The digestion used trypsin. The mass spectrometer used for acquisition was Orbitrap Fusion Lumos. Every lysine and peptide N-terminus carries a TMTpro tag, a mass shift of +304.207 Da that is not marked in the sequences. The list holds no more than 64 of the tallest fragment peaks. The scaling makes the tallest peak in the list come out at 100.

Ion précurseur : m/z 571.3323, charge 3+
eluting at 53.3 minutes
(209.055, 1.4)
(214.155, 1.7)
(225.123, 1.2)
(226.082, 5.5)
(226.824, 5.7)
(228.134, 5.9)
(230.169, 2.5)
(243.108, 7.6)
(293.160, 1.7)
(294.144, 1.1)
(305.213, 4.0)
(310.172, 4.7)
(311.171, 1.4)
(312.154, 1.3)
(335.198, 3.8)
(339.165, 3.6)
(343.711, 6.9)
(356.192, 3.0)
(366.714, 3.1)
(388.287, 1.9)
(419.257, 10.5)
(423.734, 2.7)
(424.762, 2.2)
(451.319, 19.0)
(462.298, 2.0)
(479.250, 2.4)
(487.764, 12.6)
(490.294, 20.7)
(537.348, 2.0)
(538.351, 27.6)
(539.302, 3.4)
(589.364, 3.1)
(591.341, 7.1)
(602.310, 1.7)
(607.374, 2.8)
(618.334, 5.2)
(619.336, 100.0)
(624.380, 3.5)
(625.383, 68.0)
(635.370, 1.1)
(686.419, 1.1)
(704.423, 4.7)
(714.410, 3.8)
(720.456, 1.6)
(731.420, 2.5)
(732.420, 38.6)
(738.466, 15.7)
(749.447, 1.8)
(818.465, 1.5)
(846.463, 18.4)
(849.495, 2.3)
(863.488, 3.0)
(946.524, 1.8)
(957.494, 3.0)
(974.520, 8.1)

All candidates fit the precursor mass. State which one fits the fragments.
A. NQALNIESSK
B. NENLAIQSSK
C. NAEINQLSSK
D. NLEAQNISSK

Chosen: C (NAEINQLSSK).

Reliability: 99%
Matched peaks: 228.134 [internal IN], 243.108 [internal NQ], 305.213 [whole tag], 356.192 [internal INQ], 419.257 [b1], 424.762 [y5-H2O 2+], 451.319 [y1], 462.298 [a2], 490.294 [b2], 538.351 [y2], 591.341 [a3], 602.310 [b3-NH3], 607.374 [y3-H2O], 619.336 [b3], 625.383 [y3], 704.423 [a4], 714.410 [b4-H2O], 720.456 [y4-H2O], 732.420 [b4], 738.466 [y4], 818.465 [a5], 846.463 [b5], 849.495 [y5-NH3], 946.524 [a6], 957.494 [b6-NH3], 974.520 [b6]